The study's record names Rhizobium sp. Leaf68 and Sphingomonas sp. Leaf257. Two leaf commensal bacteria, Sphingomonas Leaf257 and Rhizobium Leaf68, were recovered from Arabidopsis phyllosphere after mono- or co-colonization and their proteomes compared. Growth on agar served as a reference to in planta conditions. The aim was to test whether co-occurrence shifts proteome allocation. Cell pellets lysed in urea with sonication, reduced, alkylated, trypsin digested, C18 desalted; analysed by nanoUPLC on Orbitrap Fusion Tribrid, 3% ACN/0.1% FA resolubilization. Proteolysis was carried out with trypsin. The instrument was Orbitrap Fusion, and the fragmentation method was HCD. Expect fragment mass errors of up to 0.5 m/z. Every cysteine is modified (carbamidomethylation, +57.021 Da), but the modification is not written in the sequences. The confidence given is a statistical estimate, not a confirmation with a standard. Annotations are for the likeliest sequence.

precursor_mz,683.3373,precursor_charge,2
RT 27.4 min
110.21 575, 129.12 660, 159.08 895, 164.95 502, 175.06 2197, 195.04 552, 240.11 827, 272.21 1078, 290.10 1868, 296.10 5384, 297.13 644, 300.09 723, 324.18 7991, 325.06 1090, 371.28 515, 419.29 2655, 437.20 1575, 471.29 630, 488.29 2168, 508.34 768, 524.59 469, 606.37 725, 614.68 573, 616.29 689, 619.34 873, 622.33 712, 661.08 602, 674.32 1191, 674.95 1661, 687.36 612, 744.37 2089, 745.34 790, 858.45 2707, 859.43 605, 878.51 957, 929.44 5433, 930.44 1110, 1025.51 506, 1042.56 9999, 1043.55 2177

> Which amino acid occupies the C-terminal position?
R, arginine.

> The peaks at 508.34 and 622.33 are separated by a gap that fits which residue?
It works out to 113.99, which fits asparagine (N) (residue mass 114.04).

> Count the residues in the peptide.
It contains 12 residues.

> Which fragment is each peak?
y1 175.06 | y2 290.10 | y4 488.29 | y5 616.29 | y6 687.36 | y7 744.37 | y8 858.45 | y9 929.44 | y10 1042.56 | b2 324.18 | b3 437.20 | b4 508.34 | b5 622.33 | b8 878.51 | y2-H2O 272.21 | y4-NH3 471.29 | y10-NH3 1025.51 | b3-H2O 419.29 | a2 296.10 | p-H2O++ 674.32 | immonium W 159.08 | y7 iso1 745.34 | y8 iso1 859.43 | y9 iso1 930.44 | y10 iso1 1043.55

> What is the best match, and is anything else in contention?
HWLANGAQPTDR - near certain, 99%